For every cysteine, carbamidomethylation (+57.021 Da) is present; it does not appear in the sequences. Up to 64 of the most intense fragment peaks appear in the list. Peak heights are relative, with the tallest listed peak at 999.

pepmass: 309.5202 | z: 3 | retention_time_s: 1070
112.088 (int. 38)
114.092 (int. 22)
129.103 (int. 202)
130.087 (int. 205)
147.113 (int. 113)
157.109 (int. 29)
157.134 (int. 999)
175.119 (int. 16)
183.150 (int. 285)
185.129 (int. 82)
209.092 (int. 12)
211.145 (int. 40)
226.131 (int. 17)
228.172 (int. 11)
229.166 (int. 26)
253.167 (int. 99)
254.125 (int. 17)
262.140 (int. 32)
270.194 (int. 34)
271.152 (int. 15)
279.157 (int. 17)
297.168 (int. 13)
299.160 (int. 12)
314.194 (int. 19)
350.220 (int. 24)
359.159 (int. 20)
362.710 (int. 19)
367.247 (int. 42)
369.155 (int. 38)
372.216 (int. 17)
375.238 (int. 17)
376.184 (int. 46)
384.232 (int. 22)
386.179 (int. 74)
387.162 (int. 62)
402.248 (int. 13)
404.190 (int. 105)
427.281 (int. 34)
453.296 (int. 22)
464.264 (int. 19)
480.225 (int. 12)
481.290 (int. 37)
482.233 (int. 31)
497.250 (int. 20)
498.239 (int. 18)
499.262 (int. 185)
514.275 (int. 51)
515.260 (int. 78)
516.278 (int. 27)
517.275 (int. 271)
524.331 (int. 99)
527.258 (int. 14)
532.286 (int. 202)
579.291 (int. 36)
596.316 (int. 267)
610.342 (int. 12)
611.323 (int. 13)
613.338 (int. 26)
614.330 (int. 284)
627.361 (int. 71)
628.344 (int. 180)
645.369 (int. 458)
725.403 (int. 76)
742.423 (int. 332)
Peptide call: AIPIRNDK
Assignment confidence: 0.99
Chemical formula: C40H71N13O12
Calculated mass: 925.5345 Da
Precursor error: +4.6 ppm
Share of listed intensity explained: 72%
Peak identities: 147.113 y1, 262.140 y2, 376.184 y3, 532.286 y4, 645.369 y5, 742.423 y6, 185.129 b2, 129.103 y1-18, 130.087 y1-17, 359.159 y3-17, 514.275 y4-18, 515.260 y4-17, 627.361 y5-18, 628.344 y5-17, 362.710 y6-18(2+), 157.134 a2, 183.150 int. IP-28, 211.145 int. IP, 270.194 int. IR, 271.152 int. RN, 367.247 int. PIR, 386.179 int. RND, 481.290 int. PIRN, 499.262 int. IRND, 596.316 int. PIRND, 112.088 Imm-R-17

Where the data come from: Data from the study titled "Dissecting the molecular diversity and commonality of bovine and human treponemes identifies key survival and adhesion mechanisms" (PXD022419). Enzyme: trypsin. Instrument = Q Exactive.